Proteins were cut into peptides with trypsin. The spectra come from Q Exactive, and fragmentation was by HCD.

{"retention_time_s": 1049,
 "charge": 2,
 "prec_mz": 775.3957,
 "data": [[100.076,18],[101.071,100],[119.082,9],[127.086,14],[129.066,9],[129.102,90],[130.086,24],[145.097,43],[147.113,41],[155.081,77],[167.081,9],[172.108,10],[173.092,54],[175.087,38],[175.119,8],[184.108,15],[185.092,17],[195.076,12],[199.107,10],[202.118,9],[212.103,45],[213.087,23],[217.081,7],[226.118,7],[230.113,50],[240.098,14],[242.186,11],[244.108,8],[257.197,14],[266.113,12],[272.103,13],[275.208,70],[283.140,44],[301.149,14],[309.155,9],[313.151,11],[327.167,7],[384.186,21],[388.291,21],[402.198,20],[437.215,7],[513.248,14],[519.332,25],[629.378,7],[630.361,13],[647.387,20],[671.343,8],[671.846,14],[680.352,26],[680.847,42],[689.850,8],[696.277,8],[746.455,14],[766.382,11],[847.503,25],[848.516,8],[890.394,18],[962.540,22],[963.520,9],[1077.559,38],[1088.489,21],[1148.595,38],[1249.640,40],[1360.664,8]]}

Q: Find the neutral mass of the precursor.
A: A neutral mass of 1548.777 Da follows from (m/z − 1.00728) × 2.

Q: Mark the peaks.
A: {"y1": 147.11, "y2": 275.21, "y3": 388.29, "y4": 519.33, "y5": 647.39, "y6": 746.46, "y7": 847.50, "y8": 962.54, "y9": 1077.56, "y10": 1148.60, "y11": 1249.64, "b2": 173.09, "b3": 301.15, "b4": 402.20, "y1-H2O": 129.10, "y1-NH3": 130.09, "y2-H2O": 257.20, "y5-NH3": 630.36, "y12-NH3": 1360.66, "y12-H2O++": 680.35, "y12-NH3++": 680.85, "b2-H2O": 155.08, "b3-H2O": 283.14, "b4-H2O": 384.19, "a2": 145.10, "parent-H2O++": 766.38, "internal-TQ-CO": 202.12, "internal-TQ-H2O": 212.10, "internal-DT": 217.08, "internal-TQ": 230.11, "internal-IK": 242.19, "imm Q": 101.07}

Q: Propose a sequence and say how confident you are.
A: ATQTADDTVQMIKK
Certainty: 0.99

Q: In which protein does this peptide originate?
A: Apolipoprotein A-IV (LOC106577505, A0A1S3N6W3), residues 43 to 56 (other genes whose proteins hold it: 1).

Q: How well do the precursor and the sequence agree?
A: The error is -3.2 ppm, given a calculated m/z of 775.3982.

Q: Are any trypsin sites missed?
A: The enzyme failed to cut after K13, giving a count of 1.